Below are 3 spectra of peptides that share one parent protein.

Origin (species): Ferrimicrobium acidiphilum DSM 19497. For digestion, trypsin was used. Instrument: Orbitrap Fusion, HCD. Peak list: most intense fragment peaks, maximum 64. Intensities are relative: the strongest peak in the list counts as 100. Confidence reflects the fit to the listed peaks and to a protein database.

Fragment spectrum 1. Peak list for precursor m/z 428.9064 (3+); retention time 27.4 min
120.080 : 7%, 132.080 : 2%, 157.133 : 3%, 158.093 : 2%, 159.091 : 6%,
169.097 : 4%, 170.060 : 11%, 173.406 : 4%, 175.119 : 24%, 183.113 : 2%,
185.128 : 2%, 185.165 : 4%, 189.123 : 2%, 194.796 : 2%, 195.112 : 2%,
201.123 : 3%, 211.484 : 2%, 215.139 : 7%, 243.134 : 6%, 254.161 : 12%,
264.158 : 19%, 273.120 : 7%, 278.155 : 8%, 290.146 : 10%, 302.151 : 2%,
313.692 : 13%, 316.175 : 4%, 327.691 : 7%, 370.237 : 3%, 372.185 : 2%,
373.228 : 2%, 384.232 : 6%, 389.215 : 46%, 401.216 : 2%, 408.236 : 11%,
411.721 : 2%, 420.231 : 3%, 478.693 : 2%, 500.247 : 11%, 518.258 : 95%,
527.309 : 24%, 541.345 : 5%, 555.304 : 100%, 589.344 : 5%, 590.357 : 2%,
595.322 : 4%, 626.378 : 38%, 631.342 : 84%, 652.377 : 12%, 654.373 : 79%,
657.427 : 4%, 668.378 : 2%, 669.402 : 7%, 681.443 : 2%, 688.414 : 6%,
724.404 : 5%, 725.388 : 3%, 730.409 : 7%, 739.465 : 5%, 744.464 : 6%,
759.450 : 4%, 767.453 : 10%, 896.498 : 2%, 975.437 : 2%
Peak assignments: 175.119 = y(1); 290.146 = y(2); 389.215 = y(3); 195.112 = y(3)^2+; 518.258 = y(4); 631.342 = y(5); 316.175 = y(5)^2+; 730.409 = y(6); 254.161 = b(2); 408.236 = b(4); 555.304 = b(5); 278.155 = b(5)^2+; 654.373 = b(6); 327.691 = b(6)^2+; 767.453 = b(7); 384.232 = b(7)^2+; 896.498 = b(8); 158.093 = y(1)-NH3; 273.120 = y(2)-NH3; 372.185 = y(3)-NH3; 500.247 = y(4)-H2O; 527.309 = a(5); 626.378 = a(6); 739.465 = a(7); 215.139 = int(LE-CO); 243.134 = int(LE); 302.151 = int(PGF); 401.216 = int(PGFV); 120.080 = imm. F
Rank 1: PRPGFVLEVDR [firm, 99%]

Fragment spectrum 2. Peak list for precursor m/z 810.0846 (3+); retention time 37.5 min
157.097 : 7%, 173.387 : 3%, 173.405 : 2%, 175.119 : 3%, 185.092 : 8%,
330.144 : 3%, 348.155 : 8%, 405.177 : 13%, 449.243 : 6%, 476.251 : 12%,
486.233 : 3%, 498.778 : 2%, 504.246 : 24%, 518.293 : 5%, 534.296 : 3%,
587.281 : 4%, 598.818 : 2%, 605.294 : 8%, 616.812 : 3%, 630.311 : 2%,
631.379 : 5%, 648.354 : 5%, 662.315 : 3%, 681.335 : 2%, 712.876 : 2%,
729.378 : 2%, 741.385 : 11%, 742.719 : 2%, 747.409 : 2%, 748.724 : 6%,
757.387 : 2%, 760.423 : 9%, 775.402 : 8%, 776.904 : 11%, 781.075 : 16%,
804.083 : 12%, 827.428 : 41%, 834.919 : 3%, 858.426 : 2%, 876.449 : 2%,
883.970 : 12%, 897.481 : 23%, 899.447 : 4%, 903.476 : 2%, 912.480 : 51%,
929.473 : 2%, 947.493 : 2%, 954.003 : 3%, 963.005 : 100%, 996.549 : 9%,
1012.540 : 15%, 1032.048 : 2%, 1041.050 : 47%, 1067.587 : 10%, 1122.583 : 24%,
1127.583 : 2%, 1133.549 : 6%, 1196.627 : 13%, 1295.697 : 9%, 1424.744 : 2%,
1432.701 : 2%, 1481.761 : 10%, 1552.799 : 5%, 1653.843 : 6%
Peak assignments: 175.119 = y(1); 518.293 = y(4); 631.379 = y(5); 760.423 = y(6); 897.481 = y(7); 449.243 = y(7)^2+; 996.549 = y(8); 498.778 = y(8)^2+; 1067.587 = y(9); 534.296 = y(9)^2+; 1196.627 = y(10); 598.818 = y(10)^2+; 1295.697 = y(11); 648.354 = y(11)^2+; 1424.744 = y(12); 712.876 = y(12)^2+; 1481.761 = y(13); 741.385 = y(13)^2+; 1552.799 = y(14); 776.904 = y(14)^2+; 1653.843 = y(15); 827.428 = y(15)^2+; 883.970 = y(16)^2+; 912.480 = y(17)^2+; 963.005 = y(18)^2+; 1012.540 = y(19)^2+; 1041.050 = y(20)^2+; 1122.583 = y(21)^2+; 748.724 = y(21)^3+; 781.075 = y(22)^3+; 185.092 = b(2); 348.155 = b(3); 405.177 = b(4); 504.246 = b(5); 605.294 = b(6); 662.315 = b(7); 775.402 = b(8); 876.449 = b(9); 947.493 = b(10); 1133.549 = b(12); 1432.701 = b(15); 834.919 = b(17)^2+; 903.476 = y(17)-H2O^2+; 954.003 = y(18)-H2O^2+; 1032.048 = y(20)-H2O^2+; 330.144 = b(3)-H2O; 486.233 = b(5)-H2O; 587.281 = b(6)-H2O; 757.387 = b(8)-H2O; 929.473 = b(10)-H2O; 157.097 = a(2); 476.251 = a(5); 747.409 = a(8); 804.083 = parent-H2O^3+
Rank 1: SPYGVTGITAGEVEAVHEITLER [firm, 98%]

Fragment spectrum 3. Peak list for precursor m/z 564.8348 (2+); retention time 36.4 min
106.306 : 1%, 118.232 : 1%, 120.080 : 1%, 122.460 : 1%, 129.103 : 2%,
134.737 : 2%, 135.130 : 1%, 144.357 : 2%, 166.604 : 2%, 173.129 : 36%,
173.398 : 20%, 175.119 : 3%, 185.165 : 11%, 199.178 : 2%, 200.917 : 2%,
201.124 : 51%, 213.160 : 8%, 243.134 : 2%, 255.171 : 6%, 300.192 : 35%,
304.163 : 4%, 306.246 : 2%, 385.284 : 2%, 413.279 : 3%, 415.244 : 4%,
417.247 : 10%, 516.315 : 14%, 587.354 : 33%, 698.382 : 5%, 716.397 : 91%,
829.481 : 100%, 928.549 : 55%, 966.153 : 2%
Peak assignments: 175.119 = y(1); 304.163 = y(2); 417.247 = y(3); 516.315 = y(4); 587.354 = y(5); 716.397 = y(6); 829.481 = y(7); 415.244 = y(7)^2+; 928.549 = y(8); 201.124 = b(2); 300.192 = b(3); 413.279 = b(4); 698.382 = y(6)-H2O; 173.129 = a(2); 385.284 = a(4); 185.165 = int(LV-CO); 213.160 = int(LV); 243.134 = int(IE)
Rank 1: SLVIEAVLER [firm, 99%]

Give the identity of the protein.
LarA-like N-terminal domain-containing protein (FEAC_14380, A0A0D8FUL5).

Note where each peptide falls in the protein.
PRPGFVLEVDR (2-12), SLVIEAVLER (98-107), SPYGVTGITAGEVEAVHEITLER (312-334).

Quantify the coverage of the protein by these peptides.
They cover 8% of the protein, 44 of its 528 residues.